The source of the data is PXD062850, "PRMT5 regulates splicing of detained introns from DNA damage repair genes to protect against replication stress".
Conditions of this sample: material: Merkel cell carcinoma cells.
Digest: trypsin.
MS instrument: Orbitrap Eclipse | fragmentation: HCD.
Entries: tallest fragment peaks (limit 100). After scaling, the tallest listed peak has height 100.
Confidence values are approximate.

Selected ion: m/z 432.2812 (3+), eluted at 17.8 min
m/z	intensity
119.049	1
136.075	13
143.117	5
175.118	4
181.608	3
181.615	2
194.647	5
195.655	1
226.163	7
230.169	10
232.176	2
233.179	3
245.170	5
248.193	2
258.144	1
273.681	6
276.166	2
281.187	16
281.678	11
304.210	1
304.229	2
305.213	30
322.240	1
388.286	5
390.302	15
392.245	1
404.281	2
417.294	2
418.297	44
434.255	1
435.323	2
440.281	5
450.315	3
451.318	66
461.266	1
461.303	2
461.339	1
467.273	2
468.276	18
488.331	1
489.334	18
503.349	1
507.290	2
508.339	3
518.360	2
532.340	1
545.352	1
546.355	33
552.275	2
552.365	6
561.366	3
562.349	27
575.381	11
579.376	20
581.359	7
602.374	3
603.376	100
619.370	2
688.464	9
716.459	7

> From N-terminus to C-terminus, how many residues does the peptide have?
It contains 7 residues.

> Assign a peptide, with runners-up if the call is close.
(+304.21)-LAGGLQK(+304.21), 99%

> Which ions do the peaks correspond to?
- y1++, 226.16
- y2-NH3++, 281.68
- tag ion, 305.21
- a1, 390.30
- b1, 418.30
- y1, 451.32
- a2, 461.34
- b2, 489.33
- a3, 518.36
- b3, 546.36
- y2-H2O, 561.37
- y2-NH3, 562.35
- a4, 575.38
- y2, 579.38
- b4, 603.38
- a5, 688.46
- b5, 716.46

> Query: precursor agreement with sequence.
The computed m/z is 432.2828; the error is therefore -3.7 ppm.

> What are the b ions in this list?
b1, b2, b3, b4 and b5.

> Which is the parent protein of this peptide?
Catenin beta-1 (CTNNB1, P35222), residues 275 to 281.

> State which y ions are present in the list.
y1 and y2.